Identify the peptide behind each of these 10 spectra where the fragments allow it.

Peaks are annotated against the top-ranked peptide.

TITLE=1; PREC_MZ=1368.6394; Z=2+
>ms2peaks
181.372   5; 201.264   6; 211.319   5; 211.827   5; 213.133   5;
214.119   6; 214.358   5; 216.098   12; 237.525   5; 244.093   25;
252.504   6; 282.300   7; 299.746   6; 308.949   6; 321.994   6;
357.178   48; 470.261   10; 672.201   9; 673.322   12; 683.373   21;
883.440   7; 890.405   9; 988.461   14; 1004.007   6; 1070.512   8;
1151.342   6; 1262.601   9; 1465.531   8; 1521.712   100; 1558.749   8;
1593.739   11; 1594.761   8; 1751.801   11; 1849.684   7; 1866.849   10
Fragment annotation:
- y5, 673.322
- y8, 988.461
- y13, 1521.712
- b2, 244.093
- b3, 357.178
- b4, 470.261
- b6, 683.373
- y9-NH3, 1070.512
- a2, 216.098
- internal-NV, 214.119
Rank 1: NEIINVGMDSAAPYSSVVTDYDFTK
Chance of being right: 0.90
Modified residues: none
Error: +0.2 ppm
Taxon: Saccharomyces cerevisiae

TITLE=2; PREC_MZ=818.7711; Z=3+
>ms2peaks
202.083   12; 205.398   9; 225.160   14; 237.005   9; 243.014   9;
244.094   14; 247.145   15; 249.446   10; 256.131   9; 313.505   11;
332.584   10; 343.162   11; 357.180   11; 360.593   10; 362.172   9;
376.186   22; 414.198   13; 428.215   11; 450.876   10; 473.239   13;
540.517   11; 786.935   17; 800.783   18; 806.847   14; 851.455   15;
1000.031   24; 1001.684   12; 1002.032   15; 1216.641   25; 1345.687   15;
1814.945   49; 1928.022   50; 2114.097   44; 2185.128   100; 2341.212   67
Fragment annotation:
- y10, 1216.641
- y11, 1345.687
- y15, 1814.945
- y16, 1928.022
- y17 2+, 1000.031
- y18, 2114.097
- y19, 2185.128
- y21, 2341.212
- internal-NE, 244.094
- internal-GVAD, 343.162
- internal-INE, 357.180
- internal-DAIN, 414.198
- internal-AINE, 428.215
Rank 1: IGVADAINELLEPIRQEFANNK
Chance of being right: 0.90
Modified residues: none
Error: +0.0 ppm
Taxon: Saccharomyces cerevisiae

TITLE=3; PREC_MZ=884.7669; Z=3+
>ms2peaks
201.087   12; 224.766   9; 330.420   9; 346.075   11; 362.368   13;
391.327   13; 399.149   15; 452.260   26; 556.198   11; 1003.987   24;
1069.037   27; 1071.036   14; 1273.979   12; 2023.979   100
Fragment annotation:
- y4, 452.260
- y17, 2023.979
- y18 2+, 1069.037
- y17-NH3 2+, 1003.987
- b4-H2O, 399.149
- internal-AE, 201.087
Rank 1: ESAEVLPQQQQQHQQQNQAPAHK
Chance of being right: 0.60

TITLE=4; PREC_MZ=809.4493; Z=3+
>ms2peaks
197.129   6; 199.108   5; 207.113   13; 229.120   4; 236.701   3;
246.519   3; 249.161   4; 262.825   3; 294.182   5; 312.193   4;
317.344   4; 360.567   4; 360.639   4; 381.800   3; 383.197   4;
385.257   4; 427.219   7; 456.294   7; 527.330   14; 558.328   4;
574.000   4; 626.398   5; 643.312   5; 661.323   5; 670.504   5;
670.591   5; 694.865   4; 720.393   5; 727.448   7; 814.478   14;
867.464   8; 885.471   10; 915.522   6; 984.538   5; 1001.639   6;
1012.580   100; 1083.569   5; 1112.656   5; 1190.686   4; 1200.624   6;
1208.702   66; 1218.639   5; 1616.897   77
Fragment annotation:
- y3, 385.257
- y4, 456.294
- y5, 527.330
- y6, 626.398
- y7, 727.448
- y8, 814.478
- y9, 915.522
- y10, 1012.580
- y12, 1208.702
- b6, 661.323
- b11, 1218.639
- y12-H2O, 1190.686
- b6-H2O, 643.312
- b11-H2O, 1200.624
- a2, 207.113
- internal-VP, 197.129
- internal-PT, 199.108
- internal-PVP, 294.182
- internal-PLT, 312.193
- internal-PSLE, 427.219
- internal-PLTFV, 558.328
Rank 1: SFPSLEPLTFVPVPTSTVAAPLR
Chance of being right: 0.90
Modified residues: none
Error: +0.2 ppm
Taxon: Saccharomyces cerevisiae

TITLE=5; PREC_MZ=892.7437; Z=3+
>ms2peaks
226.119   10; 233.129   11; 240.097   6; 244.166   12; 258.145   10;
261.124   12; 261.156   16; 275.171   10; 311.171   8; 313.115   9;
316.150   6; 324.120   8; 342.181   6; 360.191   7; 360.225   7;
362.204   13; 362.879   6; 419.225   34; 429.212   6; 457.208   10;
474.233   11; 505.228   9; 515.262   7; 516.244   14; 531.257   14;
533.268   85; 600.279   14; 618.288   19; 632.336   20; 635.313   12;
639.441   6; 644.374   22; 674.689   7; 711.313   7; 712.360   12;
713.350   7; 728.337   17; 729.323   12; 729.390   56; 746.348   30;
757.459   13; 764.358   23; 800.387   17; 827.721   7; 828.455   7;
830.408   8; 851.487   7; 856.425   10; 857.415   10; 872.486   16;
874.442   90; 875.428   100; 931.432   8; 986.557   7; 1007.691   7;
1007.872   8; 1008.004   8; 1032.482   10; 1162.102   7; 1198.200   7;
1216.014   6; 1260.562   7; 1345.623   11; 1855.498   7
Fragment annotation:
- y2, 261.156
- y3, 360.225
- y6, 644.374
- y7, 757.459
- y8, 872.486
- y12, 1345.623
- b8, 800.387
- b9, 931.432
- b10, 1032.482
- b12, 1260.562
Rank 1: KLGGSENNMTNNADDNEDIGNLVNK
Chance of being right: 0.90
Modified residues: none
Error: -0.0 ppm
Taxon: Saccharomyces cerevisiae

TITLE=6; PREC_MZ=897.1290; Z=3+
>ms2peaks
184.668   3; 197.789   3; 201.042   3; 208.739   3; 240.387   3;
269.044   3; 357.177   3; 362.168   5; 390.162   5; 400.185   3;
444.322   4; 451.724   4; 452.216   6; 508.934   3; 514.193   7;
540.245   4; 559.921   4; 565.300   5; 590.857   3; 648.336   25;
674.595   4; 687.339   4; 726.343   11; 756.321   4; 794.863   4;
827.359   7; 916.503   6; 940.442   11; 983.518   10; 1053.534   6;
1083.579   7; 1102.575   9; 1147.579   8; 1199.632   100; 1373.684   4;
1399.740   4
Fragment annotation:
- y4, 444.322
- y8, 916.503
- y9, 1102.575
- y10, 1199.632
- y12, 1399.740
- b4, 390.162
- b8, 726.343
- b6-H2O, 540.245
- b14-H2O, 1373.684
- a4, 362.168
- internal-TNSP, 400.185
- internal-PPQE, 452.216
- internal-PWDD, 514.193
- internal-PPQEL, 565.300
- internal-PWDDIE, 756.321
Rank 1: STNSPAPAPPQELTVPWDDIEALLK
Chance of being right: 0.90
Modified residues: none
Error: +0.2 ppm
Taxon: Saccharomyces cerevisiae

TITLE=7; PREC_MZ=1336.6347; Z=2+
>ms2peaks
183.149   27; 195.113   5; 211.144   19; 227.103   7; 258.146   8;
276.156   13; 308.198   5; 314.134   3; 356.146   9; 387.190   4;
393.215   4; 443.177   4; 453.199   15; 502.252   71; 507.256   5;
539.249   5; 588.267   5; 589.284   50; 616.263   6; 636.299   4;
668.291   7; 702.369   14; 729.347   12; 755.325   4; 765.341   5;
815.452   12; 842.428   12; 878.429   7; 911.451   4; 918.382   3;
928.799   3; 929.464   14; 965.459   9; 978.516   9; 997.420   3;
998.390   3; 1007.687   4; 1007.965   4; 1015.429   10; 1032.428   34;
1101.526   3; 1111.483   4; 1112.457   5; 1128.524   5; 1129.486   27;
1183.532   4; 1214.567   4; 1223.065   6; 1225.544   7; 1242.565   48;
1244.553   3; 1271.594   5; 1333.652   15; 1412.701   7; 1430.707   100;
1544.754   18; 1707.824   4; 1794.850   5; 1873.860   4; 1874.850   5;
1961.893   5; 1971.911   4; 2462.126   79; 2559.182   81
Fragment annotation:
- y2, 276.156
- y4, 502.252
- y5, 589.284
- y6, 702.369
- y7, 815.452
- y8, 978.516
- y11, 1333.652
- y12, 1430.707
- y13, 1544.754
- y14, 1707.824
- y15, 1794.850
- y21, 2462.126
- y22, 2559.182
- b2, 211.144
- b3, 308.198
- b8, 878.429
- b9, 965.459
- b10, 1128.524
- b11, 1242.565
- y2-H2O, 258.146
- y3-H2O, 387.190
- y12-H2O, 1412.701
- y21-NH3 2+, 1223.065
- b11-NH3, 1225.544
- a2, 183.149
- a11, 1214.567
- internal-PP, 195.113
- internal-PE, 227.103
- internal-SPE, 314.134
- internal-PEE, 356.146
- internal-PPPT, 393.215
- internal-SPEE, 443.177
- internal-PPEE, 453.199
- internal-PPPTN, 507.256
- internal-PPTNE, 539.249
- internal-PPEEY, 616.263
- internal-PPPTNE, 636.299
- internal-PPTNEE, 668.291
- internal-PPEEYL, 729.347
Rank 1: LPPPTNEESYNPPEEYLLSPEEK
Chance of being right: 0.99
Modified residues: none
Error: +0.3 ppm
Taxon: Saccharomyces cerevisiae

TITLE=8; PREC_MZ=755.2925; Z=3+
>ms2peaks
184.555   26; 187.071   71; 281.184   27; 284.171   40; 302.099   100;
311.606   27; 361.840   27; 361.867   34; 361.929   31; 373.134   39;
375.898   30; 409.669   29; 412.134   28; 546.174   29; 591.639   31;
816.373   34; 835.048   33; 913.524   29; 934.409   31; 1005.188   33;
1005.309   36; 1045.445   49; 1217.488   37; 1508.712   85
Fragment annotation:
- y2, 284.171
- y7, 816.373
- y9, 1045.445
- y11, 1217.488
- b2, 187.071
- b3, 302.099
- b4, 373.134
Rank 1: DADASVNSGDDGDNDSEANMHK
Chance of being right: 0.90
Modified residues: none
Error: -0.5 ppm
Taxon: Saccharomyces cerevisiae

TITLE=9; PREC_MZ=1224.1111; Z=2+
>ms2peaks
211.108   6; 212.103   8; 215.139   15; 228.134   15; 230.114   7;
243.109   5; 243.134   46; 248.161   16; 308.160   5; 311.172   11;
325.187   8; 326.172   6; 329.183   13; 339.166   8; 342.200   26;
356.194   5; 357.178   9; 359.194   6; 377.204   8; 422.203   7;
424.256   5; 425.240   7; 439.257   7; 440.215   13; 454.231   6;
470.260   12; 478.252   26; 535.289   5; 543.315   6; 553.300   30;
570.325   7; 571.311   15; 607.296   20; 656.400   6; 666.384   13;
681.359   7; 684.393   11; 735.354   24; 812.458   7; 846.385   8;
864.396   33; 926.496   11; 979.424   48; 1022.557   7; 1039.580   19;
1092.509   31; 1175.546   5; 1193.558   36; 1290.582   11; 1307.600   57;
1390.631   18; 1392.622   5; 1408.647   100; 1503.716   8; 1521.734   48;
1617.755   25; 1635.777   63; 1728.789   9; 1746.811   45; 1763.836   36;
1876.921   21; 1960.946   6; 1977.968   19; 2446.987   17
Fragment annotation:
- y2, 248.161
- y3, 377.204
- y4, 478.252
- y5, 607.296
- y6, 735.354
- y7, 864.396
- y8, 979.424
- y9, 1092.509
- y10, 1193.558
- y11, 1307.600
- y12, 1408.647
- y13, 1521.734
- y14, 1635.777
- y15, 1763.836
- y16, 1876.921
- y17, 1977.968
- b2, 243.134
- b3, 342.200
- b4, 470.260
- b5, 571.311
- b6, 684.393
- b7, 812.458
- b8, 926.496
- b9, 1039.580
- y3-H2O, 359.194
- y7-H2O, 846.385
- y10-H2O, 1175.546
- y11-NH3, 1290.582
- y12-H2O, 1390.631
- y13-H2O, 1503.716
- y14-H2O, 1617.755
- y15-NH3, 1746.811
- y17-NH3, 1960.946
- b5-H2O, 553.300
- b6-H2O, 666.384
- b9-NH3, 1022.557
- a2, 215.139
- a5, 543.315
- a6, 656.400
- internal-QT-H2O, 212.103
- internal-VQ, 228.134
- internal-QT, 230.114
- internal-QN, 243.109
- internal-VQT-H2O, 311.172
- internal-VQT, 329.183
- internal-EVQ-H2O, 339.166
- internal-LQN, 356.194
- internal-EVQ, 357.178
Rank 1: IEVQTLQNLTNTLDEQETETK
Chance of being right: 0.99
Modified residues: none
Error: +0.1 ppm
Taxon: Saccharomyces cerevisiae

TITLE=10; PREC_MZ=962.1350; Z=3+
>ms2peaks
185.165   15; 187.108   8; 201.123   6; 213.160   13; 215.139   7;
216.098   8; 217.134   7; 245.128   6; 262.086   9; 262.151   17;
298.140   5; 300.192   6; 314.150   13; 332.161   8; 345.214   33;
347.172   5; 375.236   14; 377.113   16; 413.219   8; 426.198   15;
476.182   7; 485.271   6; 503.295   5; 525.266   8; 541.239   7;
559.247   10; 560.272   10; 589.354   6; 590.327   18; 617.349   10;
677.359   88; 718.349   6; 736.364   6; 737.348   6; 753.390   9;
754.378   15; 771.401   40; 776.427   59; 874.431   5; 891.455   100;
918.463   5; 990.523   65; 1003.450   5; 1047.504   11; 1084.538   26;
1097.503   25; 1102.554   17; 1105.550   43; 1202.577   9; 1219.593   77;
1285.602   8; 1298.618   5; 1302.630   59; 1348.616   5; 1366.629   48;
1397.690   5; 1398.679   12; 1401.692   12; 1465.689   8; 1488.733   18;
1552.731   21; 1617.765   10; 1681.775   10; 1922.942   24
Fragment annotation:
- y2, 262.151
- y3, 375.236
- y4, 503.295
- y5, 590.327
- y6, 677.359
- y7, 776.427
- y8, 891.455
- b2, 213.160
- b3, 300.192
- b5, 485.271
- y2-NH3, 245.128
- y8-NH3, 874.431
- a2, 185.165
- internal-PFS-H2O, 314.150
- internal-PFS, 332.161
- internal-PFSVE, 560.272
Rank 1: VLSANTTAPFSVESVM[+15.9949]DDIDVSSQLSR
Chance of being right: 0.90
Modified residues: oxidation on M16
Error: +0.8 ppm
Taxon: Saccharomyces cerevisiae

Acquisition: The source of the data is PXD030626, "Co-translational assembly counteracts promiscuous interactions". Sample source (organism): Saccharomyces cerevisiae. The study asks whether structural motifs in yeast nucleoporins drive co-translational assembly of nuclear pore subcomplexes. Quantitative mass spectrometry of StrepII-tagged Nsp1 pull-downs compared complex composition between Nup57 wild-type and Nup57 mutant strains (alpha-beta domain deletion and CCS1 chimeras with Nup82). For digestion, trypsin was used. Data were collected on Orbitrap Fusion Lumos. Peaks come from MaxQuant's processed lists, in which most multiply charged fragments are given as 1+.